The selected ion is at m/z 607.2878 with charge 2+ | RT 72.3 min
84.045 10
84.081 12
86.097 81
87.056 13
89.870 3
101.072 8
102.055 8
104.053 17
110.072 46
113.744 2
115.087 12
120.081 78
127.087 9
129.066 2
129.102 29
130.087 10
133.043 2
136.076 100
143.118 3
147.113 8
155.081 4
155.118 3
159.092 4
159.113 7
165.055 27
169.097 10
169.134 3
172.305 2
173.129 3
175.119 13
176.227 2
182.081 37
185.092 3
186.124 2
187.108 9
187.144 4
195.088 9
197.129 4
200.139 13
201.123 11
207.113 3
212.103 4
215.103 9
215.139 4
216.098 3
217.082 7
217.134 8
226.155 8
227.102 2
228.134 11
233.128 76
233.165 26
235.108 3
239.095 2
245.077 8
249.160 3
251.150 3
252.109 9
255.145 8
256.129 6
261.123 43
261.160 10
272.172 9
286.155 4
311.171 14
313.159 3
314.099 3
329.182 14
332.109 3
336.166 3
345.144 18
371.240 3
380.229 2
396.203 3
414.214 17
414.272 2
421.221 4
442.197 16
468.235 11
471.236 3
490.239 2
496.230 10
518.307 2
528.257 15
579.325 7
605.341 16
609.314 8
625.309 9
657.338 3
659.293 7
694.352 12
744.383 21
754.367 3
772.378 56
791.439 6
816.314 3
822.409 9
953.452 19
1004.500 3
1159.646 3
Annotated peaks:
- y1 +Y, 182.08
- y2 +Y, 345.14
- y3 +P, 442.20
- b3 +YLH, 414.21
- b4 +G, 471.24
- b5 +G, 528.26
- b6 +P, 625.31
- b6²⁺, 313.16
- b7 +F, 772.38
- b3-H2O, 396.20
- b7-H2O, 754.37
- a2, 249.16
- a7, 744.38
- internal-GGP, 212.10
- internal-HGG, 252.11
- imm(L/I), 86.10
- imm(H), 110.07
- imm(F), 120.08
- imm(Y), 136.08
Putative peptide: YLHGGPFPYY
How sure: 99%
Lower-ranked matches: nothing close
Modified residues: none | Elemental formula: C62H76N12O14 | Monoisotopic mass: 1212.5604 Da | Mass error: +0.5 ppm | Share of listed intensity explained: 43% | Backbone bonds with an ion: 7 of 9 | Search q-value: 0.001 | Neutral mass: 1212.561 Da

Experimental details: The sample was digested using trypsin. The instrument was Q Exactive.